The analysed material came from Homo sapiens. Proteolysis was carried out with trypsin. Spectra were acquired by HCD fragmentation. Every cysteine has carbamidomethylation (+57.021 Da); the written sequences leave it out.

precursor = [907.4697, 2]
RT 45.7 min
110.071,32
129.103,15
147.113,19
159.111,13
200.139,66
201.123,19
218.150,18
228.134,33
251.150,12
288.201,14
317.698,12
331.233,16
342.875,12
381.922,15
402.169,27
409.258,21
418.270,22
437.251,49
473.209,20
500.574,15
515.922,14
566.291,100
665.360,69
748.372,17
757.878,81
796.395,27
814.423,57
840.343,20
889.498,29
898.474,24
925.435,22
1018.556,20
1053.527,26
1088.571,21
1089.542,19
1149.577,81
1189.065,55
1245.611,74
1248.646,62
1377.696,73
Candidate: SVLHEVMEQQ[Deamidated]TLSIAK
Probability correct: 55%
Other possibilities: SVLHEVMEQ[Deamidated]QTLSIAK 40%
Localization is not certain.
Taxon: Homo sapiens
Peak labels, taking the likeliest candidate:
- H immonium, 110.07
- y1-H2O, 129.10
- y1, 147.11
- a2, 159.11
- y2-H2O, 200.14
- y2-NH3, 201.12
- y2, 218.15
- int(LH), 251.15
- y3, 331.23
- a4, 409.26
- y4, 418.27
- b4, 437.25
- b5, 566.29
- b6, 665.36
- y13^2, 757.88
- b7, 796.40
- y14^2, 814.42
- y8, 889.50
- precursor-H2O^2, 898.47
- b8, 925.44
- y9, 1018.56
- y10, 1149.58
- y11, 1248.65
- y12, 1377.70